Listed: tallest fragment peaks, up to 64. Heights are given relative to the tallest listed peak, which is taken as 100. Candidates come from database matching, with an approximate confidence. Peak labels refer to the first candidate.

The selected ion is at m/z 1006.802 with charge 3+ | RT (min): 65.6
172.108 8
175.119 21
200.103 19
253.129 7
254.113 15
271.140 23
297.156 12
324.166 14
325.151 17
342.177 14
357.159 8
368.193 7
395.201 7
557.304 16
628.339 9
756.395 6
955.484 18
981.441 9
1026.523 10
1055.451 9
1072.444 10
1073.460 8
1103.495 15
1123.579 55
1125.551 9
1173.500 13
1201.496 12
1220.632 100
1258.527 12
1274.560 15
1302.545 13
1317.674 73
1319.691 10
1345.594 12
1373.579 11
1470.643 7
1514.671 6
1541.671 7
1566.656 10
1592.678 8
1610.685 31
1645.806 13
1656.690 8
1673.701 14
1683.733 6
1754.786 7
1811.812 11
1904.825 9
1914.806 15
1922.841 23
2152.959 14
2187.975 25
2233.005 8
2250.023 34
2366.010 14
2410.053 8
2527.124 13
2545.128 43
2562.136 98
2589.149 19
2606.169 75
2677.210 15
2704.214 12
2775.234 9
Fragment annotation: y1 +R (175.119) | y5 (557.304) | y6 +A (628.339) | y7 +Q (756.395) | y9 +AQ (955.484) | y10 +A (1026.523) | y11 +P (1123.579) | y12 +P (1220.632) | y13 +P (1317.674) | y16 +PAC[Carbamidomethyl] (1645.806) | y21 (2152.959) | y22 +P (2250.023) | y23 +C[Carbamidomethyl] (2410.053) | y25 +PV (2606.169) | y26 +A (2677.210) | b2 +QA (200.103) | b3 +A (271.140) | b4 +A (342.177) | b12 (1201.496) | b13 +T (1302.545) | b14 +A (1373.579) | b15 +P (1470.643) | b16 +A (1541.671) | y22-NH3 (2233.005) | y25-NH3 (2589.149) | b3-H2O (253.129) | b3-NH3 (254.113) | b4-H2O (324.166) | b4-NH3 (325.151) | b5-H2O (395.201) | a2 (172.108) | a12 (1173.500) | QAP internal (297.156) | PVC[Carbamidomethyl] internal (357.159) | PAAQ internal (368.193)
Best hit: QAAAAPVC[Carbamidomethyl]PPAETAPAC[Carbamidomethyl]PPPAAQQAPVGER, carrying a calcium ion in place of two protons (+37.947 Da) at an undetermined site
Posterior probability: 90%
Not ruled out: -
Source protein: Uncharacterized protein (g.33576, A0A1B6GL70)

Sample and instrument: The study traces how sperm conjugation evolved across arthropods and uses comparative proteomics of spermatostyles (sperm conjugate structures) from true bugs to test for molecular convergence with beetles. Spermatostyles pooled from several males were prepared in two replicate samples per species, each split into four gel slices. Experimental condition: organism: Cuerna striata; material: spermatostyles (pooled from several males); extract: SDS-PAGE gel slice, in-gel tryptic digest; fraction: gel slice 2. Protease for the digest: trypsin. Recorded on Orbitrap Fusion Lumos.